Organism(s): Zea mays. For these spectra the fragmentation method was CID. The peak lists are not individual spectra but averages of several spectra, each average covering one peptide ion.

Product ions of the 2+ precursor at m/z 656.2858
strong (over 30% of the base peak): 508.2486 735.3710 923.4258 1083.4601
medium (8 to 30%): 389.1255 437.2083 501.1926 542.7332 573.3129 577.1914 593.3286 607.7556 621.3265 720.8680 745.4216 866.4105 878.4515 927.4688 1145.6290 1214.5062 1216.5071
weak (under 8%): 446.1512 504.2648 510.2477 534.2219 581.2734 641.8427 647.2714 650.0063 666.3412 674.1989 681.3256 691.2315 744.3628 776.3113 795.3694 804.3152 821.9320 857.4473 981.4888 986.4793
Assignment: PMC[Carbamidomethyl]GMNLAFDR
How sure: confident
Also possible: none in contention
Mods: carbamidomethylation on C3
Chemical formula: C54H86N16O16S3
Calculated mass: 1310.5570 Da
Share of listed intensity explained: 71%
From protein: Probable UDP-arabinopyranose mutase 1 (UPTG, P80607)
Organism: Zea mays
Residues the ladder does not order: F9-R11
Peaks accounted for: 437.2083 -> y_3, 508.2486 -> y_4, 621.3265 -> y_5, 735.3710 -> y_6, 866.4105 -> y_7, 923.4258 -> y_8, 1083.4601 -> y_9, 1214.5062 -> y_10, 607.7556 -> y_10^2+, 389.1255 -> b_3, 446.1512 -> b_4, 577.1914 -> b_5, 691.2315 -> b_6, 804.3152 -> b_7, 674.1989 -> b_6-NH3, 776.3113 -> a_7, 647.2714 -> p-H2O^2+